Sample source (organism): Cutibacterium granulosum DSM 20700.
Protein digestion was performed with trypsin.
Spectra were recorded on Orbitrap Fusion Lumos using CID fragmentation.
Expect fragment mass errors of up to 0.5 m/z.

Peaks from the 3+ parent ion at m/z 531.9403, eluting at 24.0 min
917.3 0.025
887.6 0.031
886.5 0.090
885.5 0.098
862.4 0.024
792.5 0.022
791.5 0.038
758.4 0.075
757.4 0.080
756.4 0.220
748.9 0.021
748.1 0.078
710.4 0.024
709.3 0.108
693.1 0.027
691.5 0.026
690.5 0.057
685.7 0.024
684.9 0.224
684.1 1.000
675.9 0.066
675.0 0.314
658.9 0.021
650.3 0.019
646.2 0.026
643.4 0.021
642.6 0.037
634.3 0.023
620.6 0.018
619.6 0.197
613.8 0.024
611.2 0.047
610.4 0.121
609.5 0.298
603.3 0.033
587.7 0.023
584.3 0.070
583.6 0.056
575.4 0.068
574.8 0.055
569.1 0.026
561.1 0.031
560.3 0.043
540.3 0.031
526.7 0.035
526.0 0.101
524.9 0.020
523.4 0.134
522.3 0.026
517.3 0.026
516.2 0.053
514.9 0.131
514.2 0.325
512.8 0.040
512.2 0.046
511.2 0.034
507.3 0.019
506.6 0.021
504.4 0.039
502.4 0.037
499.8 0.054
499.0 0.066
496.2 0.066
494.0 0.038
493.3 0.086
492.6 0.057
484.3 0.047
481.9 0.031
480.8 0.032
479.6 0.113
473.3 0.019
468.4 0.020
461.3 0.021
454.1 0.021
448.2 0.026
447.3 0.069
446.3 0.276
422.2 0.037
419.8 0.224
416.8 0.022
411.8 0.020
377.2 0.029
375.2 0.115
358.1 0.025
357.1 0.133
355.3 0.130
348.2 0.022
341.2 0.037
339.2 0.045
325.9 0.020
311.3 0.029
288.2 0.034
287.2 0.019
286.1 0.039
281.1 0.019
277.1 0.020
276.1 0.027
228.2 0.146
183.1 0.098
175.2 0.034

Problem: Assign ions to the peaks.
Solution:
228.2	b(2)
288.2	y(2)
339.2	b(3)-H2O
355.3	b(7)^2
357.1	b(3)
358.1	b(3) M+1
375.2	y(3)
419.8	b(8)^2
446.3	y(4)
447.3	y(4) M+1
493.3	b(9)^2
526.0	precursor-H2O^3
609.5	y(5)
619.6	y(11)^2
675.0	y(12)-H2O^2
684.1	y(12)^2
709.3	b(7)
756.4	y(6)
757.4	y(6) M+1
885.5	y(7)

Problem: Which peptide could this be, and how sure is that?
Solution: VKEASGHEFYASLR, probability 99%

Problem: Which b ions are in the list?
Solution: b2, b3, b7, b8 and b9.

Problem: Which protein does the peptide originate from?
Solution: GTPase Der (engA, A0A9X5R4A1), residues 252 to 265.

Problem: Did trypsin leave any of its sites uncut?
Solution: 1 skipped, after K2.

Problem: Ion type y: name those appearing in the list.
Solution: y2, y3, y4, y5, y6, y7, y11 and y12.